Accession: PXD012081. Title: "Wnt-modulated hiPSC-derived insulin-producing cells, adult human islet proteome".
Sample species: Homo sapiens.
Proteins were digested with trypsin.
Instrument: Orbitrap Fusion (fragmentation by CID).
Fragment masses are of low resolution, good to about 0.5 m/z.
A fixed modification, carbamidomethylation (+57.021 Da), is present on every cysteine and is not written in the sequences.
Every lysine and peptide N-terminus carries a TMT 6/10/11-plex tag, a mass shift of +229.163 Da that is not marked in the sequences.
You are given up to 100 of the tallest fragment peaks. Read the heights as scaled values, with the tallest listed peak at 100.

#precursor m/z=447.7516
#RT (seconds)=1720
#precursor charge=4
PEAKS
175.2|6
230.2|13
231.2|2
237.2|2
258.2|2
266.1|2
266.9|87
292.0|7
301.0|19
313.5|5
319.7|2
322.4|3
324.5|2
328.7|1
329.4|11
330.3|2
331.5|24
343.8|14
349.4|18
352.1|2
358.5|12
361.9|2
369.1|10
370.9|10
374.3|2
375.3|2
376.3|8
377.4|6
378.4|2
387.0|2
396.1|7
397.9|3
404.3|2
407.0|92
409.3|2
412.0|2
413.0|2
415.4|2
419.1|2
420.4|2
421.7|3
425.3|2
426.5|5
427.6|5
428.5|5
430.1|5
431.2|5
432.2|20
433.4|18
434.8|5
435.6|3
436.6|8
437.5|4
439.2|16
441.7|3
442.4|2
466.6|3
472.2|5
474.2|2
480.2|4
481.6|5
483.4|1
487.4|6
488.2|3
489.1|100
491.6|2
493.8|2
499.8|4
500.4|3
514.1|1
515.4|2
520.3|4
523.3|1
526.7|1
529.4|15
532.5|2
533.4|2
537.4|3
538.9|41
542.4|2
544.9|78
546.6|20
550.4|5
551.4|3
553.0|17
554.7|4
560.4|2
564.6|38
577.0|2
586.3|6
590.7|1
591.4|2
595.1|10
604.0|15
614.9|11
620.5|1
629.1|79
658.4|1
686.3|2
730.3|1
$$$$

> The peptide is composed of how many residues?
It contains 10 residues.

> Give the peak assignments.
{"175.2": "y1", "266.9": "y2++", "331.5": "y3++", "489.1": "y5++", "546.6": "y6++", "604.0": "y7++", "329.4": "b1", "349.4": "b4++", "407.0": "b5++", "564.6": "b7++", "629.1": "b8++", "538.9": "b9+++"}

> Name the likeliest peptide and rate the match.
VPRDDWEEKR (almost certain)

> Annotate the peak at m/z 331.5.
The ion observed at m/z 331.5 is y3++. It represents the last 3 residues (EKR), charge 2+.

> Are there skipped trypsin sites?
2: after R3 and K9.

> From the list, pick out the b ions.
b1, b4, b5, b7, b8 and b9.

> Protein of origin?
Matrin-3 (MATR3, P43243), residues 173 to 182.